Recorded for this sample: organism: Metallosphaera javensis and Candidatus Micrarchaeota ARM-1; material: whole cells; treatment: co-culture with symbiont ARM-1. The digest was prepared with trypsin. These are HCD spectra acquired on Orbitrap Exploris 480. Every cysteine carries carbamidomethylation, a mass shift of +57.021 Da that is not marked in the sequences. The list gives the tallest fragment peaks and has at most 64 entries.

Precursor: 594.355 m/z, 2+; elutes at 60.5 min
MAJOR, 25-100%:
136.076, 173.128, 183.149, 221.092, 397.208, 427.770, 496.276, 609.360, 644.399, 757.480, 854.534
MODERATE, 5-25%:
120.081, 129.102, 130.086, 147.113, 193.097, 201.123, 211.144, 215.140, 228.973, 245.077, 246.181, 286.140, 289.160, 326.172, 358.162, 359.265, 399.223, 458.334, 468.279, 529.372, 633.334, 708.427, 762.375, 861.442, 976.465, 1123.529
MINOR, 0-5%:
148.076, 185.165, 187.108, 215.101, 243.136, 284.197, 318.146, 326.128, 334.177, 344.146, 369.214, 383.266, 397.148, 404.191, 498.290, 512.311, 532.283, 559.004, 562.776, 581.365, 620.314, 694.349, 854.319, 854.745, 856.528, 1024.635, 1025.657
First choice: YGIPIDAVIVK
Posterior probability: 0.99
Modifications: none; Calculated mass: 1186.6962 Da; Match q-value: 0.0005; Measured neutral mass: 1186.695 Da; Stretches of unproven order: none
Explained peaks: {"y1": 147.11, "y2": 246.18, "y3": 359.27, "y4": 458.33, "y5": 529.37, "y6": 644.40, "y7": 757.48, "y8": 854.53, "y8++": 427.77, "y10": 1024.64, "b2": 221.09, "b3": 334.18, "y1-H2O": 129.10, "y1-NH3": 130.09, "a2": 193.10, "int(IP-CO)": 183.15, "int(IP)": 211.14, "int(AVI)": 284.20, "int(DAV)": 286.14, "int(PID)": 326.17, "int(AVIV)": 383.27, "int(PIDA)": 397.21, "int(IDAV)": 399.22, "int(PIDAV)": 496.28, "int(PIDAVI)": 609.36, "Imm-Y": 136.08}